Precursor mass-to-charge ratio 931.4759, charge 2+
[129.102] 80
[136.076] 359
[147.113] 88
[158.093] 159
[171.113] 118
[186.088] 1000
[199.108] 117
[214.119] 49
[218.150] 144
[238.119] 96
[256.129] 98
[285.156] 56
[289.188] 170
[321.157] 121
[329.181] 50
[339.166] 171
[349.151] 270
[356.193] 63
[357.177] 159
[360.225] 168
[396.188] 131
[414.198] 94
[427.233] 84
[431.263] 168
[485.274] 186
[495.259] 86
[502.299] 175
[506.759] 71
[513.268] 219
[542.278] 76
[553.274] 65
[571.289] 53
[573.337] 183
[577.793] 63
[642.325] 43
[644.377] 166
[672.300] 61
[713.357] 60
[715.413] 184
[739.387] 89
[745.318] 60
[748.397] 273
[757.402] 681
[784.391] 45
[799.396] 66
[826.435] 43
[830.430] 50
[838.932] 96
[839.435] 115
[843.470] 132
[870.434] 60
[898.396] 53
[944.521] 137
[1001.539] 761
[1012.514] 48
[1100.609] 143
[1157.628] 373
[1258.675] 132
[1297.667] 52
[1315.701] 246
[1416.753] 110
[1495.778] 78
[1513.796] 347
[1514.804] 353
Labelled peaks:
y1 +K: 147.113
y2 +A: 218.150
y3 +A: 289.188
y4 +A: 360.225
y5 +A: 431.263
y6 +A: 502.299
y7 +A: 573.337
y8 +A: 644.377
y9 +A: 715.413
y10 +Q: 843.470
y11 +T: 944.521
y12 +G: 1001.539
y13 +V: 1100.609
y14 +G: 1157.628
y15 +T: 1258.675
y16 +G: 1315.701
y17 +T: 1416.753
y18 +P: 1513.796
y18++: 757.402
y19++ +Y: 838.932
b2 +[+57.0215]-AG: 186.088
b3 +Y: 349.151
y1-H2O: 129.102
y6-NH3: 485.274
y18-H2O: 1495.778
y18-H2O++: 748.397
y19-NH3++: 830.430
a2: 158.093
a3: 321.157
int(PT-CO): 171.113
int(PT): 199.108
int(GVG): 214.119
int(PTG-H2O): 238.119
int(PTG): 256.129
int(AAAA): 285.156
int(PTGT): 357.177
int(PTGTG): 414.198
int(PTGTGV): 513.268
imm Y: 136.076
y19++ isotope: 839.435
y18 isotope: 1514.804
Candidate sequences:
* [+57.0215]-AGYPTGTGVGTQAAAAAAAAK - 0.65

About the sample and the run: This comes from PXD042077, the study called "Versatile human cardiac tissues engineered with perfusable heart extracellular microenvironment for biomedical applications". The sample originates from Sus scrofa domesticus. The sample: material: decellularized heart extracellular matrix hydrogel. The protease used was trypsin. Measured on Q Exactive HF (HCD).